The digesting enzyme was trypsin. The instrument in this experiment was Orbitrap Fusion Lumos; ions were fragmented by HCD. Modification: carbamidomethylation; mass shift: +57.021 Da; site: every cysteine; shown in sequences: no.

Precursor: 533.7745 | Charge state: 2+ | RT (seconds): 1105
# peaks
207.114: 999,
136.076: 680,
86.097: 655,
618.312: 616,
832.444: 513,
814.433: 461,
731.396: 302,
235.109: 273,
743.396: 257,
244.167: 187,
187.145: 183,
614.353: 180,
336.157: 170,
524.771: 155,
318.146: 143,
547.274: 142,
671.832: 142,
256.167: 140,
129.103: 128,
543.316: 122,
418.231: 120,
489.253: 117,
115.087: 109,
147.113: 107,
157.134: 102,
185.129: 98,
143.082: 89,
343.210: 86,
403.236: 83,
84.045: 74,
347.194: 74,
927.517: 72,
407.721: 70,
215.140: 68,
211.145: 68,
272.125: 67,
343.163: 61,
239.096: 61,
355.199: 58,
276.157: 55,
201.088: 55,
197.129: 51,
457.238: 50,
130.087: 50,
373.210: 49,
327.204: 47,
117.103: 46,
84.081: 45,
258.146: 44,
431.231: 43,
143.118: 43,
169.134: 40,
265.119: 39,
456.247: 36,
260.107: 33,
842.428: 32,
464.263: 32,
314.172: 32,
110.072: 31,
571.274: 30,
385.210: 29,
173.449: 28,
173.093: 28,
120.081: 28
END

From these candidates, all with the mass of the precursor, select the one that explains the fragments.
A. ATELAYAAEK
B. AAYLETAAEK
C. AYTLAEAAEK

It's C: AYTLAEAAEK.

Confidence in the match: very high, 99%
Assignments:
mz,ion
207.11,a2
136.08,imm(Y)
86.10,imm(L/I)
618.31,y6
832.44,y8
814.43,y8-H2O
731.40,y7
235.11,b2
187.15,internal-TL-CO
336.16,b3
524.77,precursor-H2O++
318.15,b3-H2O
547.27,y5
129.10,y1-H2O
418.23,y4
489.25,y9-H2O++
115.09,internal-AA-CO
147.11,y1
157.13,internal-LA-CO
185.13,internal-LA
143.08,internal-AA
84.05,imm(E-H2O)
347.19,y3
407.72,y8-H2O++
215.14,internal-TL
272.13,internal-AEA
343.16,internal-AEAA
276.16,y2
201.09,internal-AE
197.13,internal-TL-H2O
130.09,y1-NH3
84.08,imm(K-NH3)
258.15,y2-H2O
431.23,b4-H2O
265.12,internal-YT
314.17,internal-LAE
385.21,internal-LAEA
173.09,internal-AE-CO